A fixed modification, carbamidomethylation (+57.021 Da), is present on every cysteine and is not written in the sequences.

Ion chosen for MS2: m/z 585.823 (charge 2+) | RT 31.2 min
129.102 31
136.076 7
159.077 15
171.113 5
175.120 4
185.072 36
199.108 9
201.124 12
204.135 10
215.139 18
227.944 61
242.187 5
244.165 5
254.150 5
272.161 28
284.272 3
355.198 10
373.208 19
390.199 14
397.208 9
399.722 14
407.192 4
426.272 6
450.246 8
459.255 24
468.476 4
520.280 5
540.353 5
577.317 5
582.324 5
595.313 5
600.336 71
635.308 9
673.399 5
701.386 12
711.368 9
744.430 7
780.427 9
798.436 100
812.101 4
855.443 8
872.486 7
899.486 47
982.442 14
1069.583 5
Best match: TGITPTPLGEGK
Match confidence: 0.99
Could also be: none found
Modified residues: none; Explained intensity: 65%; Bond coverage: 8 of 11; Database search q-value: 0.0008; Neutral mass: 1169.631 Da; Order taken from the database: P7-L8, G9-E10, G11-K12
Peak assignments: 204.14 -> y2 +GK | 390.20 -> y4 +GE | 600.34 -> y6 +PL | 701.39 -> y7 +T | 798.44 -> y8 +P | 399.72 -> y8(2+) | 899.49 -> y9 +T | 450.25 -> y9(2+) | 1069.58 -> y11 +GI | 159.08 -> b2 +TG | 272.16 -> b3 +I | 373.21 -> b4 +T | 129.10 -> y1-H2O | 582.32 -> y6-H2O | 780.43 -> y8-H2O | 254.15 -> b3-H2O | 355.20 -> b4-H2O | 244.17 -> a3 | 171.11 -> int. GI | 199.11 -> int. TP | 215.14 -> int. IT | 397.21 -> int. TPTP | 595.31 -> int. PTPLGE

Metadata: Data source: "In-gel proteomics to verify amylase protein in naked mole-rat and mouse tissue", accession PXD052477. Species in the dataset: Mus musculus and Heterocephalus glaber. Sample conditions: extract: in-gel tryptic digest. Protein digestion was performed with trypsin. Note that the data were acquired on Orbitrap Exploris 480 with HCD fragmentation.